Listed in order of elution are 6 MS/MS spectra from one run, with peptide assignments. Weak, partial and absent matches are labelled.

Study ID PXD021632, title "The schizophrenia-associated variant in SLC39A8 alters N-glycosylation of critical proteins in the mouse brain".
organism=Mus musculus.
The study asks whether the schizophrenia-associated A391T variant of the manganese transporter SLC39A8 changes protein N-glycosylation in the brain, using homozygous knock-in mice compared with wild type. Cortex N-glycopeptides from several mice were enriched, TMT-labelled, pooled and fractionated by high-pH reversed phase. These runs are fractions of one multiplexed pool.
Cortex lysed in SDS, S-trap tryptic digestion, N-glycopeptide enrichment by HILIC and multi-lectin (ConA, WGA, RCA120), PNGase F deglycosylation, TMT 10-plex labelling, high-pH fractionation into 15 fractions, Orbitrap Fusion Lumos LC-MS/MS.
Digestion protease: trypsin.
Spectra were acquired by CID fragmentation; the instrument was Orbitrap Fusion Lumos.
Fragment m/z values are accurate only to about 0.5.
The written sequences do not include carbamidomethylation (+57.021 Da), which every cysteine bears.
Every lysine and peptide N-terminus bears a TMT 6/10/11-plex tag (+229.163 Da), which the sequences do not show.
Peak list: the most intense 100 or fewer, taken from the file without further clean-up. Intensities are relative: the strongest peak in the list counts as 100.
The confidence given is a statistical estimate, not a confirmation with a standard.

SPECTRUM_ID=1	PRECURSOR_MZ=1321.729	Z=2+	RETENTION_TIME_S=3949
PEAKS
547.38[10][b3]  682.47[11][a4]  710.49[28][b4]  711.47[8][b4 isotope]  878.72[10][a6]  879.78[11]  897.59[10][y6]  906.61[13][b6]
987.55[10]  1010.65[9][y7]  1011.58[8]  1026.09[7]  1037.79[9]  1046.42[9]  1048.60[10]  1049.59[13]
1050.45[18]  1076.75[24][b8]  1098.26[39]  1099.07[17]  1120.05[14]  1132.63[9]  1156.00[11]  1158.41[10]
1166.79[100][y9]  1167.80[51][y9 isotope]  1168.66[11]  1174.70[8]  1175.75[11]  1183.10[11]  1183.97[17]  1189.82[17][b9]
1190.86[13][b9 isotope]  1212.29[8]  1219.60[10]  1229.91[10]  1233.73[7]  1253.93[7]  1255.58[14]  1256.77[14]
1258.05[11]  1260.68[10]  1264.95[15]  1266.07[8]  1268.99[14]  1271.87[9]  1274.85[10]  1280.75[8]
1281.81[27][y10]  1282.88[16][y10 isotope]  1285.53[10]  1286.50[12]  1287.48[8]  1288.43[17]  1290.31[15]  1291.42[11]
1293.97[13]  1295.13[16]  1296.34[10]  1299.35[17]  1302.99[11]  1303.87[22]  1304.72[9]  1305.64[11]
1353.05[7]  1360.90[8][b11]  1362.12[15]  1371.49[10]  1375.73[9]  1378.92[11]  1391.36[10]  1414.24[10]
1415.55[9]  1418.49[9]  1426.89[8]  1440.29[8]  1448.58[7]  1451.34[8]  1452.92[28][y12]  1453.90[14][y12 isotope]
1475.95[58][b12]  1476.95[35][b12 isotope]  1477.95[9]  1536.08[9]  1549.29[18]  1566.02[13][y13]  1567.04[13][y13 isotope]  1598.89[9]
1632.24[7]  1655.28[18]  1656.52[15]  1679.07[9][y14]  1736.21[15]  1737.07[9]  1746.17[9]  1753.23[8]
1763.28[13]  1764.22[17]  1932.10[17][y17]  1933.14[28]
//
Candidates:
- IFGYPVGIIGNN[+0.9840]GVLFSESAK via the M+1 peak | 55%
- IFGYPVGIIGN[+0.9840]N[+0.9840]GVLFSESAK | 15%
The extra dalton could be deamidation or an isotope peak.

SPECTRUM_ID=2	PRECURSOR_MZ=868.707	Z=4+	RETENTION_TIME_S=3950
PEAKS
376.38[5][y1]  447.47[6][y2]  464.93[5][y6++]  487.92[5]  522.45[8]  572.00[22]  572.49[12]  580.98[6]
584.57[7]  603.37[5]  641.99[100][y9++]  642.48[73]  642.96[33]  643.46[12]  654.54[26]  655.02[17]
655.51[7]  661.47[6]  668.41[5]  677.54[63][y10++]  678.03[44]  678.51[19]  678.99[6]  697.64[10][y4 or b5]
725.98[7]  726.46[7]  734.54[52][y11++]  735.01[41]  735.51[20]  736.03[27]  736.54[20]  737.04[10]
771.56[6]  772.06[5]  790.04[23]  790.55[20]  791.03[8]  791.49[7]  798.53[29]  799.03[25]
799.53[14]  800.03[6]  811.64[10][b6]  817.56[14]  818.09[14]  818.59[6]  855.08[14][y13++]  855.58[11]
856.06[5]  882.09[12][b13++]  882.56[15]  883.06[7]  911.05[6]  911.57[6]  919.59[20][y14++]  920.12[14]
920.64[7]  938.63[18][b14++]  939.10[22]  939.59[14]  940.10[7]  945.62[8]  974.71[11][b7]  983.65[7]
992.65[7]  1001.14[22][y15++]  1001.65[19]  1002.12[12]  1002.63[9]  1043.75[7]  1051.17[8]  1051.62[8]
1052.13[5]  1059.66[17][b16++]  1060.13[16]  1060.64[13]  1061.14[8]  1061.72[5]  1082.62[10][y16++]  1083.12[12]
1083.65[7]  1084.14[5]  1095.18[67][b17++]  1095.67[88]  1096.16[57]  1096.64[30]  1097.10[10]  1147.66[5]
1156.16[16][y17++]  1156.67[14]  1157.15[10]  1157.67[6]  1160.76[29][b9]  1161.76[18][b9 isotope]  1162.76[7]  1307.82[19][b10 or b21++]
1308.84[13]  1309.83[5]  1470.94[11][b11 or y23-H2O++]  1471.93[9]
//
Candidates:
- LGLALNYSVFYYEIQNAPEQACHLAK via the M+1 peak | 80%
- LGLALNYSVFYYEIQN[+0.9840]APEQACHLAK | 5%
The extra dalton could be deamidation or an isotope peak.

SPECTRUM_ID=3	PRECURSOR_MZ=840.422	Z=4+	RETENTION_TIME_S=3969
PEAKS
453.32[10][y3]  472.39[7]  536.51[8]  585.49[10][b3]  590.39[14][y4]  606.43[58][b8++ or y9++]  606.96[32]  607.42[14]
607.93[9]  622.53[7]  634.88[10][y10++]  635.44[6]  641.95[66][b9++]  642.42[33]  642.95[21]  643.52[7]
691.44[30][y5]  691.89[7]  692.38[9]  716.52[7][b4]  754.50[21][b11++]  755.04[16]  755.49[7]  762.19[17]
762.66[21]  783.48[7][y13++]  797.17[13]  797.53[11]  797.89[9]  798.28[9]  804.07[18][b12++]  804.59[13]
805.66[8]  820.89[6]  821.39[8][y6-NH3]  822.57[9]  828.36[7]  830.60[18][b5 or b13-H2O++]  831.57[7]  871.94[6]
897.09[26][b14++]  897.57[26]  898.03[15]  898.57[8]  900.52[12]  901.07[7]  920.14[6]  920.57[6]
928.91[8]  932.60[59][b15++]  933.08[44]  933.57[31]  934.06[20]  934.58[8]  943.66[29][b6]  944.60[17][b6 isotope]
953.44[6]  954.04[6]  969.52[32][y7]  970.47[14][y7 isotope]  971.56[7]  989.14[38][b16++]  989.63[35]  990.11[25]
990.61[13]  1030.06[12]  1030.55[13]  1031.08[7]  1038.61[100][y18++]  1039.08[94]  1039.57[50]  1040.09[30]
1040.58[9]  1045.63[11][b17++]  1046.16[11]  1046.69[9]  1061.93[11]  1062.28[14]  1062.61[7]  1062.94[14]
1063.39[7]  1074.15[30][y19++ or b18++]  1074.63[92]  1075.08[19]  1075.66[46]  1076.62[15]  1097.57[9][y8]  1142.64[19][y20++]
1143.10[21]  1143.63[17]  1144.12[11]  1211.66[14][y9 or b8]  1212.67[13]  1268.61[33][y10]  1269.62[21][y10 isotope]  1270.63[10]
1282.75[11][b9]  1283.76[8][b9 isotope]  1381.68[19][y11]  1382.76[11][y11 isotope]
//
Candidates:
- LLEMNLMHAPQVADAILGNQMFTHYDR via the M+1 peak | 40%
- LLEMNLMHAPQVADAILGN[+0.9840]QMFTHYDR | 35%
- LLEMNLMHAPQVADAILGNQ[+0.9840]MFTHYDR | 5%
- LLEMN[+0.9840]LMHAPQVADAILGNQMFTHYDR | 5%

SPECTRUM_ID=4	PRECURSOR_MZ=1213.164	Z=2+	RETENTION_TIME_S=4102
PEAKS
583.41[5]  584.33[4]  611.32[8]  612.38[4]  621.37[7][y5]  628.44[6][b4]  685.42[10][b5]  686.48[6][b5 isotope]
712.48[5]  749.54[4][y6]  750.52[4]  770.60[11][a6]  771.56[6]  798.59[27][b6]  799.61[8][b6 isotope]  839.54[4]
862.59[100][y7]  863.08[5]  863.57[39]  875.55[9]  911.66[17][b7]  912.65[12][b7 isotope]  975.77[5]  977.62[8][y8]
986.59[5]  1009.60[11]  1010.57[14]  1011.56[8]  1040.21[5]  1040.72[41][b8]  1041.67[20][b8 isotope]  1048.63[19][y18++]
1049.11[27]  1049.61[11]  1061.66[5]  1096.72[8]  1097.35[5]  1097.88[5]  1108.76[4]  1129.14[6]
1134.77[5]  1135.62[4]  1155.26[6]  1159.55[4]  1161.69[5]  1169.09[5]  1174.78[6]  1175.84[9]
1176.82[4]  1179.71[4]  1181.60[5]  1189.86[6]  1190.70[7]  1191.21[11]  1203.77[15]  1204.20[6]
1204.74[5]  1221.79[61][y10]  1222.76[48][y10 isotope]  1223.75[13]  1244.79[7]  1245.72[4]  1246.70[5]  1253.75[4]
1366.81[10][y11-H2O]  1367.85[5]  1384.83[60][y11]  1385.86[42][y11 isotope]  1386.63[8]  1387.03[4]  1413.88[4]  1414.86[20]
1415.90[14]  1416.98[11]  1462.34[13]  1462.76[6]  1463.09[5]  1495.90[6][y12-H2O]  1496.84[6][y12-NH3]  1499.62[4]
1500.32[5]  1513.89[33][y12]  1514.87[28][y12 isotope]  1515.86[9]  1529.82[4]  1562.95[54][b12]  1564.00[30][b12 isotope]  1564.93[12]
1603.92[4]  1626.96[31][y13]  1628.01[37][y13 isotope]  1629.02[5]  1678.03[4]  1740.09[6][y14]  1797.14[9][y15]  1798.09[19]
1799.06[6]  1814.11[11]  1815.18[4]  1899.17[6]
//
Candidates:
- VPTTGIIEYPFDLQSVIFR via the M+1 peak | 90%
Bonds covered: 11 of 18

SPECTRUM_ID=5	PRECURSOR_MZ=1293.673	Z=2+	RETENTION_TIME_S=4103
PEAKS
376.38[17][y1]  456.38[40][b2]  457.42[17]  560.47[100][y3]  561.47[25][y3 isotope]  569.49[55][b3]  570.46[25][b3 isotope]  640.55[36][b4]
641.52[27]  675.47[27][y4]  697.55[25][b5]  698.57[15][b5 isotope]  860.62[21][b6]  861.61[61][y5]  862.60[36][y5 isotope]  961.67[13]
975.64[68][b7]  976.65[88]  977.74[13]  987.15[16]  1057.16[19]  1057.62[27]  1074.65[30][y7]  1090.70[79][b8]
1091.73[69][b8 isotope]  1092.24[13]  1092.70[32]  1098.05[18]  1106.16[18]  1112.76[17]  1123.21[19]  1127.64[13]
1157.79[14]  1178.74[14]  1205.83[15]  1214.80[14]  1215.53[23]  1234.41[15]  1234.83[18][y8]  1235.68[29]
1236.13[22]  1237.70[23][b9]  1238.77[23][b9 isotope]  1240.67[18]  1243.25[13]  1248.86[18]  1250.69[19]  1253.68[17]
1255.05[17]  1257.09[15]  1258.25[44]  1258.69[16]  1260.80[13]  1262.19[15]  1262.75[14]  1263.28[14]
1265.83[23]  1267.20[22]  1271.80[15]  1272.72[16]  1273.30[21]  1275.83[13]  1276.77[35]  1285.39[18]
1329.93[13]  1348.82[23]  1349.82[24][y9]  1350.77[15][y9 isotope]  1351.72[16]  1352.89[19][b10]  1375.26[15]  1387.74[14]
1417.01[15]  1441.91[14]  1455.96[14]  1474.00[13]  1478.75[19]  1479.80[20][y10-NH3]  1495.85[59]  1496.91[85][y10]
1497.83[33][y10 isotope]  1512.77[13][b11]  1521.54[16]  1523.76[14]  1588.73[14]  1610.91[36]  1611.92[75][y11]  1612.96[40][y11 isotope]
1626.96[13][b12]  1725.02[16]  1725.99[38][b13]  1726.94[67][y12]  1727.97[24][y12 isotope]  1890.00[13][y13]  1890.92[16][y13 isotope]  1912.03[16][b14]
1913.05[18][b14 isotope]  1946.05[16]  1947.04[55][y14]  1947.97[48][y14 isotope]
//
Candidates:
- LLLAGYDDFN[+0.9840]CNVWDALK | 50%
- LLLAGYDDFNCNVWDALK via the M+1 peak | 40%

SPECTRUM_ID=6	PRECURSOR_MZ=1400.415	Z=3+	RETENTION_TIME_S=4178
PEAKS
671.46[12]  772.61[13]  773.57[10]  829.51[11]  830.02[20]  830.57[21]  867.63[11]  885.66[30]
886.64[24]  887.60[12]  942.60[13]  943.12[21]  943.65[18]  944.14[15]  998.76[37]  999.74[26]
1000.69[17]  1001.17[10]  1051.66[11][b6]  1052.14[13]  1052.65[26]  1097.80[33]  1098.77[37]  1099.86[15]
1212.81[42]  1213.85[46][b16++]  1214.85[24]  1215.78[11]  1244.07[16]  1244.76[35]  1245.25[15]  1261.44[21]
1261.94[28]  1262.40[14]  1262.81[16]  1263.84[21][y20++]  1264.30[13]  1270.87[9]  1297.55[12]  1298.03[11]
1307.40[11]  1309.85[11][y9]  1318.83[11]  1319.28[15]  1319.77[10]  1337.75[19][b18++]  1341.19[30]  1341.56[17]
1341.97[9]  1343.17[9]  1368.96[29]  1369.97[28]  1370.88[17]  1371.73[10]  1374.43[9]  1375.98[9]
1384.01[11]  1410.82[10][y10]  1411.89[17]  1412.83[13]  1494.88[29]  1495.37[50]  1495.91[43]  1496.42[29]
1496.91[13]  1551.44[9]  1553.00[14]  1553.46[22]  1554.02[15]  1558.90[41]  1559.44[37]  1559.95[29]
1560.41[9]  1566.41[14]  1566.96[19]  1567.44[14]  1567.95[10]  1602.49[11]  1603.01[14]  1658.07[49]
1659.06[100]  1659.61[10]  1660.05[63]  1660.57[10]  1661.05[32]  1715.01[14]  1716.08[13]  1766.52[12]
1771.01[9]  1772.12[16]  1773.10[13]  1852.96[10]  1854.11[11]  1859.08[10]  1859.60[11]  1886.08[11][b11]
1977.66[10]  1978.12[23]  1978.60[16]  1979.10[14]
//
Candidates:
- LLWMDYHQKLVDQALLTM[+15.9949]DTYLGQFPDIK | 55%